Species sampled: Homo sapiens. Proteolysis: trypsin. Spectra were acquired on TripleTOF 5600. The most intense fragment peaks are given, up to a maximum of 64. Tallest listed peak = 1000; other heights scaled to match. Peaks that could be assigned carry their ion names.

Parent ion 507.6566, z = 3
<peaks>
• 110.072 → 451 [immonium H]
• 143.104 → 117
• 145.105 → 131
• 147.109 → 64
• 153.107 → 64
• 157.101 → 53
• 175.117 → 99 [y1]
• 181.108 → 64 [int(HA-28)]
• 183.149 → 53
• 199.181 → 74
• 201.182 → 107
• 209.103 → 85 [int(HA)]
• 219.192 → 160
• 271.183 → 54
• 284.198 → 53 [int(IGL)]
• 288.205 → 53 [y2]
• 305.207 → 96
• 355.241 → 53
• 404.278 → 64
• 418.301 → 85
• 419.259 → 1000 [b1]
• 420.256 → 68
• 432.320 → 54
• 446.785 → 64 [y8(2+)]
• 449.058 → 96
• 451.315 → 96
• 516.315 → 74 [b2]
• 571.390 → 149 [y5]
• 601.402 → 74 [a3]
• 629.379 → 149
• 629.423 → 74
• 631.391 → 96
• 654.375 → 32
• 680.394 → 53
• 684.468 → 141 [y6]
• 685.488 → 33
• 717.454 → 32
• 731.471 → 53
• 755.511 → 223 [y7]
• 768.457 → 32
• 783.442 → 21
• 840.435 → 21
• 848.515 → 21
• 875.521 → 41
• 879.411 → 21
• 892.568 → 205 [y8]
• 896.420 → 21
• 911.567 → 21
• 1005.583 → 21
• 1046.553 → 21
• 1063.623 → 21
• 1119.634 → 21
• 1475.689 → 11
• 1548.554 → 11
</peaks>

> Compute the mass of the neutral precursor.
Neutral mass = 3 × (m/z − 1.00728) = 1519.948 Da.

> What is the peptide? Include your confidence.
1. (itraq8)-NPIHAIGLLIR, probability 99%

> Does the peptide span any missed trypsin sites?
No, none.

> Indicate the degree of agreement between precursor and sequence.
Against the calculated m/z of 507.6575, the error is -1.7 ppm.

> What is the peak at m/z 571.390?
The peak at m/z 571.390 comes from y5, that is, the last 5 residues (GLLIR), charge 1+.

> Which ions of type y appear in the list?
y1, y2, y5, y6, y7 and y8.